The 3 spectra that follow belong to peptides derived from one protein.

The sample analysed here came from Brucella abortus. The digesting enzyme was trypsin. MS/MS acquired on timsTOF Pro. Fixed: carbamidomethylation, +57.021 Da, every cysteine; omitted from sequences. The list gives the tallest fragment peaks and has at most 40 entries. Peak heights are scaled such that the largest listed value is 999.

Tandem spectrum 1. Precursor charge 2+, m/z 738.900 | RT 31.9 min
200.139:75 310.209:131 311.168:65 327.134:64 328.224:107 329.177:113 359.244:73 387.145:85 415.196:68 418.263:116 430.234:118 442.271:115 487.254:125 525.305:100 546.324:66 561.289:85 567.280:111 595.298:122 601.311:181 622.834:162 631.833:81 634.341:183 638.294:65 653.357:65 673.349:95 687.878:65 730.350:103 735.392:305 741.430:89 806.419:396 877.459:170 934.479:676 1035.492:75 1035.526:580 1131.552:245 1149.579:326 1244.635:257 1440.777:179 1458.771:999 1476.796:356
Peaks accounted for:
418.263 → y4
634.341 → y6
735.392 → y7
806.419 → y8
877.459 → y9
934.479 → y10
1035.526 → y11
1149.579 → y12
631.833 → y13 2+
328.224 → b3
442.271 → b4
430.234 → y9-H2O 2+
1131.552 → y12-H2O
1244.635 → y13-H2O
622.834 → y13-H2O 2+
673.349 → y14-H2O 2+
310.209 → b3-H2O
525.305 → b5-H2O
653.357 → b7-H2O
1476.796 → precursor
Leading candidate: ITINTGAATSELTGK (confidence 99%)

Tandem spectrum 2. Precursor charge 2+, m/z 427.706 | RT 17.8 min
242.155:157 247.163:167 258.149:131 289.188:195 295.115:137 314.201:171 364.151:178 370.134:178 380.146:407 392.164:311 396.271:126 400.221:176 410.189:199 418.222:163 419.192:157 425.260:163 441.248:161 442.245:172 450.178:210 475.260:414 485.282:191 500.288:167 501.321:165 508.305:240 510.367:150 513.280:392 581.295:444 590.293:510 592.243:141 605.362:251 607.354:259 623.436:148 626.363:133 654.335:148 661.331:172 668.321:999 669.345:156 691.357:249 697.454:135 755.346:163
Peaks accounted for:
289.188 → y3
418.222 → y4
581.295 → y5
668.321 → y6
400.221 → y4-H2O
419.192 → precursor-NH3 2+
364.151 → int YEA
380.146 → int SYE
Leading candidate: WSYEAAK (confidence 95%)

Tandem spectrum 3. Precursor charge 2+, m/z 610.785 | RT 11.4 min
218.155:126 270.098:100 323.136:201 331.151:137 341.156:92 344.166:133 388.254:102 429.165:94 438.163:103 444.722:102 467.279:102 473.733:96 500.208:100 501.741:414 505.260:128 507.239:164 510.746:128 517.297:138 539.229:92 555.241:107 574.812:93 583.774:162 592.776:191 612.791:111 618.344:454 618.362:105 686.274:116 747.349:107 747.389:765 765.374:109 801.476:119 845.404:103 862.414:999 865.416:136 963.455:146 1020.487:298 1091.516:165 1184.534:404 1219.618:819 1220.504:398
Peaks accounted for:
388.254 → y4
517.297 → y5
618.344 → y6
747.389 → y7
862.414 → y8
963.455 → y9
1020.487 → y10
510.746 → y10 2+
1091.516 → y11
501.741 → y10-H2O 2+
Leading candidate: EAGTDETEAVAK (confidence 99%)

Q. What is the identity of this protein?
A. Hypothetical branched-chain amino acid ABC transporter, periplasmic amino acid-binding protein (BruAb2_0280, Q579H0).

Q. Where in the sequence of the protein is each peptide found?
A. WSYEAAK (47-53), ITINTGAATSELTGK (120-134), EAGTDETEAVAK (320-331).

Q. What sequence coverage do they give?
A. Covered: 34 of 401 residues = 8%.